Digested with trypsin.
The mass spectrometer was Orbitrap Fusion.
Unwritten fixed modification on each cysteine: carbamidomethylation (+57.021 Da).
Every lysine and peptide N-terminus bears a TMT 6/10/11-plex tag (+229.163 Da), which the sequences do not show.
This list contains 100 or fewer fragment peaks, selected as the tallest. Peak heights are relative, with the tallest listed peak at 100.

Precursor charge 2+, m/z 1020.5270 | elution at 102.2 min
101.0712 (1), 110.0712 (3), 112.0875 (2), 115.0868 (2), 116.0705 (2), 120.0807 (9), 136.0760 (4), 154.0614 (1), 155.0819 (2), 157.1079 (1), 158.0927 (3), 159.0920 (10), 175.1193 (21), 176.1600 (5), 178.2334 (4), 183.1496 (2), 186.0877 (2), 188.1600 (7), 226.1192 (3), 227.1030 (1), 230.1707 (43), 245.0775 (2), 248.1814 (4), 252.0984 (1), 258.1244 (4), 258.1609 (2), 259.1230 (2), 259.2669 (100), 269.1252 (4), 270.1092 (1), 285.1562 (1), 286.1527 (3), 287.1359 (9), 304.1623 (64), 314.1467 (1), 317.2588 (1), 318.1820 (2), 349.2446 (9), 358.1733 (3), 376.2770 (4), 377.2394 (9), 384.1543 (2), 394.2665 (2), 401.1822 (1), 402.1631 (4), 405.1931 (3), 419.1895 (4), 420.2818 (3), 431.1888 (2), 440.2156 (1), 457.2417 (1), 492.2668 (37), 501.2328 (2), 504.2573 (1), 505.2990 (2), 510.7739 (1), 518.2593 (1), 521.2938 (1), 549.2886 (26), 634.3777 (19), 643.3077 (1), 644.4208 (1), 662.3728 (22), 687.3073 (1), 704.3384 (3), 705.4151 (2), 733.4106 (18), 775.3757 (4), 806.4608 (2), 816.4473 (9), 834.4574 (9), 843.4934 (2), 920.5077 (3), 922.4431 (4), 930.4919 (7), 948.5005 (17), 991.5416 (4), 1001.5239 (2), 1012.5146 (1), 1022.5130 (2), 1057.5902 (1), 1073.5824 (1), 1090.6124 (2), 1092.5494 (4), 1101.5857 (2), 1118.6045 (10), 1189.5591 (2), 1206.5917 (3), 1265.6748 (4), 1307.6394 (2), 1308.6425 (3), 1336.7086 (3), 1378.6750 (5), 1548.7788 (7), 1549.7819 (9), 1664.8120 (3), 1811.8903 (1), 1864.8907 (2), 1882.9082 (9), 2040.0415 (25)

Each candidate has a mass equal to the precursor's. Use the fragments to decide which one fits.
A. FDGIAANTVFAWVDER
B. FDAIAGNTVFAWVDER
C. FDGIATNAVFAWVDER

It is C, FDGIATNAVFAWVDER. Matched b and y ion counts: 18 for A, 13 for B and 22 for C.

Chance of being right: 99%
Marked peaks: 112.09 is imm. R-NH3, 120.08 is imm. F, 157.11 is y1-H2O, 158.09 is y1-NH3, 159.09 is imm. W, 175.12 is y1, 186.09 is internal NA, 230.17 is tag ion, 245.08 is internal DE, 258.12 is internal AW, 285.16 is internal NAV, 286.15 is y2-H2O, 287.14 is y2-NH3, 304.16 is y2, 318.18 is internal AVF, 349.24 is a1, 358.17 is internal ATNA, 377.24 is b1, 401.18 is y3-H2O, 402.16 is y3-NH3, 405.19 is internal FAW, 419.19 is y3, 492.27 is b2, 501.23 is y4-NH3, 518.26 is y4, 521.29 is a3, 549.29 is b3, 634.38 is a4, 662.37 is b4, 687.31 is y5-NH3, 704.34 is y5, 705.42 is a5, 733.41 is b5, 775.38 is y6, 806.46 is a6, 816.45 is b6-H2O, 834.46 is b6, 920.51 is a7, 922.44 is y7, 930.49 is b7-H2O, 948.50 is b7, 1001.52 is b8-H2O, 1090.61 is a9, 1092.55 is y9, 1101.59 is b9-NH3, 1118.60 is b9, 1189.56 is y10-NH3, 1206.59 is y10, 1265.67 is b10, 1307.64 is y11, 1308.64 is y11 iso1, 1336.71 is b11, 1378.68 is y12, 1548.78 is y14, 1549.78 is y14 iso1, 2040.04 is p